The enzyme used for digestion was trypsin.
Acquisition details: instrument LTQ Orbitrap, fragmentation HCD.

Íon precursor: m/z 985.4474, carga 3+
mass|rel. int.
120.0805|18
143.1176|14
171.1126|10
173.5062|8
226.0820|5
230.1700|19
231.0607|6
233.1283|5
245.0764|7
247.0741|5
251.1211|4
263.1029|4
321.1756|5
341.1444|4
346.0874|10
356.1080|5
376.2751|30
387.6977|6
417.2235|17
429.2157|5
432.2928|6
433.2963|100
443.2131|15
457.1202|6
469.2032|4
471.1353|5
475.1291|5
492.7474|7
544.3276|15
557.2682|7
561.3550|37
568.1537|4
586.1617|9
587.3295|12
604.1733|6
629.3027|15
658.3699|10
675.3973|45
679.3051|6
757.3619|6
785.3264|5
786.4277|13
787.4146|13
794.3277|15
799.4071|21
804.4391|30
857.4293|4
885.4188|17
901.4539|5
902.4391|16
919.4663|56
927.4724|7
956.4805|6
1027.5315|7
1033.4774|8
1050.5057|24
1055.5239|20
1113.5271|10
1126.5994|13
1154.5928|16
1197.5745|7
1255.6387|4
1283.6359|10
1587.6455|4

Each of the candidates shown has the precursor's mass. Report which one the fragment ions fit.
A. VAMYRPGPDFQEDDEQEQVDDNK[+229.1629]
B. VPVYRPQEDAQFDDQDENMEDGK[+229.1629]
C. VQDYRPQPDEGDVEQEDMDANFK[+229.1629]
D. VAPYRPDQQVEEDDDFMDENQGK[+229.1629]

Answer: D (VAPYRPDQQVEEDDDFMDENQGK[+229.1629]). b and y ion matches: 2 for A, 3 for B, 2 for C and 15 for D.

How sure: 0.99
Assigned peaks:
376.2751 → y1 +K[+229.1629]
433.2963 → y2 +G
561.3550 → y3 +Q
675.3973 → y4 +N
804.4391 → y5 +E
919.4663 → y6 +D
1050.5057 → y7 +M
1197.5745 → y8 +F
171.1126 → b2 +VA
587.3295 → b5 +PYR
799.4071 → b7 +PD
927.4724 → b8 +Q
1055.5239 → b9 +Q
1154.5928 → b10 +V
1283.6359 → b11 +E
544.3276 → y3-NH3
658.3699 → y4-NH3
786.4277 → y5-H2O
787.4146 → y5-NH3
901.4539 → y6-H2O
902.4391 → y6-NH3
1033.4774 → y7-NH3
143.1176 → a2
1027.5315 → a9
1126.5994 → a10
1255.6387 → a11
231.0607 → int. DD
245.0764 → int. ED
247.0741 → int. MD
263.1029 → int. DF
341.1444 → int. PDQ
346.0874 → int. DDD
417.2235 → int. PYR
469.2032 → int. PDQQ
475.1291 → int. EDDD
629.3027 → int. PYRPD
757.3619 → int. PYRPDQ
120.0805 → imm F
230.1700 → cleaved tag